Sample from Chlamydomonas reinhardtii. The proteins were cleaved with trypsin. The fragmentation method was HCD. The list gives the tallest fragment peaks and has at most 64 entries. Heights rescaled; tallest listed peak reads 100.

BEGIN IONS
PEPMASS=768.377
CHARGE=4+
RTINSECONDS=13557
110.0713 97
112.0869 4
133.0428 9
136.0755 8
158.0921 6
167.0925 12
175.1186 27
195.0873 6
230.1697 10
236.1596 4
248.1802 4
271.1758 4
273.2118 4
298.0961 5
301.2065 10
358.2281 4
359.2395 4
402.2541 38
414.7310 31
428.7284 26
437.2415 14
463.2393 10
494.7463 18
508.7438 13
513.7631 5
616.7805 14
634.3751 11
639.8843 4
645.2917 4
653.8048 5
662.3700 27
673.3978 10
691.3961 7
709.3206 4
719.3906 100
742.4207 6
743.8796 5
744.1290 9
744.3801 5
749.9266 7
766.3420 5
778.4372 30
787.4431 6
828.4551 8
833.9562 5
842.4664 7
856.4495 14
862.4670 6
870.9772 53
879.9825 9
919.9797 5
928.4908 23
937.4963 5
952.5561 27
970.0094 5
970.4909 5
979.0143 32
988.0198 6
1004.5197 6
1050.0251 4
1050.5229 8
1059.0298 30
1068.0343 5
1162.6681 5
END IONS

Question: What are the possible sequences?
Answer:
- (tmt)-ATPYGHC(cam)TDGQGGYVARPLS(ph)GSAVALR - 0.95

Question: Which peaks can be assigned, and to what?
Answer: b5 (719.3906); H immonium (110.0713); y18-H3PO4^2+ (870.9772); b2 (402.2541); y20-H3PO4^2+ (979.0143); y16-H3PO4^2+ (778.4372); y21-H3PO4^2+ (1059.0298); y1 (175.1186); y10-H3PO4 (952.5561); b4 (662.3700); b6^2+ (428.7284); y19-H3PO4^2+ (928.4908); b6 (856.4495); b9^2+ (616.7805); b7^2+ (508.7438); internal GH-CO (167.0925); a4 (634.3751); b1 (301.2065); y7 (673.3978); intact tag (230.1697); C(cam) immonium (133.0428); precursor-H3PO4^4+ M+1 (744.1290); a6 (828.4551); y10 (1050.5229); Y immonium (136.0755); a5 (691.3961); y17-H3PO4^2+ (842.4664); y15-H3PO4^2+ (749.9266); internal GH (195.0873); y1-NH3 (158.0921); y8-H3PO4 (742.4207); precursor-H3PO4^4+ M+2 (744.3801); precursor-H3PO4^4+ (743.8796); b13^2+ (766.3420); internal HC(cam) (298.0961); b11^2+ (709.3206); y2-NH3 (271.1758); b10^2+ (645.2917); y3 (359.2395); a1 (273.2118); R-NH3 immonium (112.0869); y13-H3PO4^2+ (639.8843)

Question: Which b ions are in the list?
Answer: b1, b2, b4, b5, b6, b7, b9, b10, b11 and b13.